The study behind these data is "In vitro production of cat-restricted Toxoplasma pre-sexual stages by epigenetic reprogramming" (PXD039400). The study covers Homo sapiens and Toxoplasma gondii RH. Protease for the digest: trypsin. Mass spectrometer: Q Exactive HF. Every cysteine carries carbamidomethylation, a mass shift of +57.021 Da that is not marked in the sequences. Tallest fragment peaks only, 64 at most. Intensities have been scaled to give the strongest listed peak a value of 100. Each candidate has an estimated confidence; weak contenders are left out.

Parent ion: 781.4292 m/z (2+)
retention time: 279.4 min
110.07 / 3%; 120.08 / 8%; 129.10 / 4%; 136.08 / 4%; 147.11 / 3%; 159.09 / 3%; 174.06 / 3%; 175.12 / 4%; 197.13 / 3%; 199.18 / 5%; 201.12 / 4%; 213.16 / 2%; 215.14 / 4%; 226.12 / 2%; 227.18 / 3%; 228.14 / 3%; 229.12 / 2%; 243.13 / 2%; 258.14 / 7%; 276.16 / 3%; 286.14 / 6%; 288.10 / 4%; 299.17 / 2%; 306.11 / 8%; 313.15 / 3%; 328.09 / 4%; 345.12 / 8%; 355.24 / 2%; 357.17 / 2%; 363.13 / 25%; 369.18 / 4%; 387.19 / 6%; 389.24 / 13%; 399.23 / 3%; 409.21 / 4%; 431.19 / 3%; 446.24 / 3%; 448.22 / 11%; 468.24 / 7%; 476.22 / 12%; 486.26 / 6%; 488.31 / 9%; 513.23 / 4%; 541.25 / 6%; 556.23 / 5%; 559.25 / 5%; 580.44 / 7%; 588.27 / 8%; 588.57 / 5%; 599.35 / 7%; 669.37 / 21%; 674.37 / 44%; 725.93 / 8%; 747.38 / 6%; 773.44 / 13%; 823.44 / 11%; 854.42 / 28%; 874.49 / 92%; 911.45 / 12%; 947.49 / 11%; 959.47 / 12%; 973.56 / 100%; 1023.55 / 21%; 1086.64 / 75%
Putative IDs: {"W(diox)SGLLVTVGEVLEK": "85%"}
PTMs: dioxidation on W1 | Theoretical neutral mass: 1560.8399 Da | Mass error: +2.5 ppm | Taxon: Homo sapiens | Observed mass: 1560.844 Da | Order taken from the database: W1-S2, G9-E10
Peak annotations: 129.10 (y1-H2O), 147.11 (y1), 159.09 (immonium W), 199.18 (int. LL-CO), 201.12 (int. VT), 213.16 (int. LV), 215.14 (int. LE-CO), 227.18 (int. LL), 229.12 (int. EV), 243.13 (int. LE), 258.14 (y2-H2O), 276.16 (y2), 286.14 (int. VGE), 288.10 (b2-H2O), 306.11 (b2), 345.12 (b3-H2O), 363.13 (b3), 387.19 (int. TVGE), 389.24 (y3), 399.23 (int. GEVL), 448.22 (a4), 476.22 (b4), 488.31 (y4), 599.35 (y5-H2O), 674.37 (y6), 773.44 (y7), 874.49 (y8), 973.56 (y9), 1086.64 (y10)